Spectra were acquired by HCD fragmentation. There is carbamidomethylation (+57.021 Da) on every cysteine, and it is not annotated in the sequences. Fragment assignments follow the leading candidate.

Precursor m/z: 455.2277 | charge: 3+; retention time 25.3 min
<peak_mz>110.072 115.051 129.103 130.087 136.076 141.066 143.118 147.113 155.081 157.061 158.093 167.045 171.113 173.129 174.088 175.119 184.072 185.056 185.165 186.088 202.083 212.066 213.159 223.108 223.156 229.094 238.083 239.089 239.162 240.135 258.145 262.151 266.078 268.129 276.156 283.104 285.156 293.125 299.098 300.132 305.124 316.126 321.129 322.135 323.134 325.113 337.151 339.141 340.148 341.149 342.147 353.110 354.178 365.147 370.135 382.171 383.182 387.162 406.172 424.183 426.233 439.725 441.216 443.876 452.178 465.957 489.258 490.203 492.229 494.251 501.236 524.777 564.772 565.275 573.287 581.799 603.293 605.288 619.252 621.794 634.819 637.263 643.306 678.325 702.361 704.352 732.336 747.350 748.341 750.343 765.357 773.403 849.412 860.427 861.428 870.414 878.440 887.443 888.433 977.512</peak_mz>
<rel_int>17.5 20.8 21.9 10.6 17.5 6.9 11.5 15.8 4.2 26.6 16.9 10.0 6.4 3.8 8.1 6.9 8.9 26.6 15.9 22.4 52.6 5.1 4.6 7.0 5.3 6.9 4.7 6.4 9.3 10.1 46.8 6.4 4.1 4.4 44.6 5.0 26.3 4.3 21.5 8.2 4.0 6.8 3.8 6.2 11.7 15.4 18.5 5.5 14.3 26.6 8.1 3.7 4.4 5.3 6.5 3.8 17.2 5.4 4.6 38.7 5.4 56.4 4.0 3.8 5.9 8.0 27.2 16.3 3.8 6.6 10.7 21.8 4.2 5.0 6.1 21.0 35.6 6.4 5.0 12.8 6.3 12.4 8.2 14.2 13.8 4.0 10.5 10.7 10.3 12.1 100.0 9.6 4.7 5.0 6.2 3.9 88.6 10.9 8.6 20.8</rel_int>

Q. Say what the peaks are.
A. 147.113 [y1 +K], 276.156 [y2 +E], 678.325 [y5 +MRD], 765.357 [y6 +S], 383.182 [y6++], 878.440 [y7 +I], 439.725 [y7++], 977.512 [y8 +V], 489.258 [y8++], 524.777 [y9++ +A], 581.799 [y10++ +N], 202.083 [b2 +SN], 316.126 [b3 +N], 387.162 [b4 +A], 129.103 [y1-H2O], 130.087 [y1-NH3], 258.145 [y2-H2O], 747.350 [y6-H2O], 860.427 [y7-H2O], 573.287 [y10-NH3++], 184.072 [b2-H2O], 185.056 [b2-NH3], 299.098 [b3-NH3], 370.135 [b4-NH3], 174.088 [a2], 143.118 [AV-CO internal], 158.093 [NA-CO internal], 171.113 [AV internal], 185.165 [VI-CO internal], 186.088 [NA internal], 213.159 [VI internal], 229.094 [NN internal], 285.156 [NAV internal], 300.132 [NNA internal]

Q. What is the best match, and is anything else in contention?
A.
1) SNNAVISMRDEK (99%)

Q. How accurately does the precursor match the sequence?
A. The error is +3.7 ppm, given a calculated m/z of 455.2260.

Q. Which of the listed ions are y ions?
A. y1, y2, y5, y6, y7, y8, y9 and y10.